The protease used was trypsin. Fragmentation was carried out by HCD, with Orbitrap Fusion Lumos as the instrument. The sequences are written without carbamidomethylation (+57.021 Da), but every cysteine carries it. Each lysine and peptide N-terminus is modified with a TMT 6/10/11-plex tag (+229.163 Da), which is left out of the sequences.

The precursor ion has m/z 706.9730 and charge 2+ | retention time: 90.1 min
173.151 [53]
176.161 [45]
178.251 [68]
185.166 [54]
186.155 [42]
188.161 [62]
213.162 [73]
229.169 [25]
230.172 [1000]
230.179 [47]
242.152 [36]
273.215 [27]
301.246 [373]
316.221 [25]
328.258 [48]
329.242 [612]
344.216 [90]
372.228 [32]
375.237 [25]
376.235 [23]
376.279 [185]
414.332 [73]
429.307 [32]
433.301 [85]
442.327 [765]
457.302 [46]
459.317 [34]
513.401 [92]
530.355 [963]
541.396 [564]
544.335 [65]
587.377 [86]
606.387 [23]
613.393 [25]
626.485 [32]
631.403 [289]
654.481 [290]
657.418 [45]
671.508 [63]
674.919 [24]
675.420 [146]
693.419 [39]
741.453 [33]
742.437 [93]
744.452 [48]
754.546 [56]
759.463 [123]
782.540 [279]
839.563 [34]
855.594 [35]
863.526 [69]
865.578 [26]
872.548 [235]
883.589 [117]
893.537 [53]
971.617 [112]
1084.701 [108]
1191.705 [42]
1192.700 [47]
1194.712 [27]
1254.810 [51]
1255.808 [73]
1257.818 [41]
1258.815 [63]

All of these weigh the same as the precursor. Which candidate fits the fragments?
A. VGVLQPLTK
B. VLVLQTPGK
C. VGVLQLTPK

B: VLVLQTPGK. Compare the matched b and y ions: 3 for A, 14 for B and 4 for C.

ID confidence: 99%
Peak assignments: 185.17 = int(LV-28), 213.16 = int(LV), 230.17 = tag ion, 242.15 = int(LQ), 301.25 = a1, 329.24 = b1, 376.28 = y1, 414.33 = a2, 433.30 = y2, 442.33 = b2, 513.40 = a3, 530.36 = y3, 541.40 = b3, 613.39 = y4-18, 626.49 = a4, 631.40 = y4, 654.48 = b4, 741.45 = y5-18, 742.44 = y5-17, 754.55 = a5, 759.46 = y5, 782.54 = b5, 855.59 = a6, 865.58 = b6-18, 872.55 = y6, 883.59 = b6, 971.62 = y7, 1084.70 = y8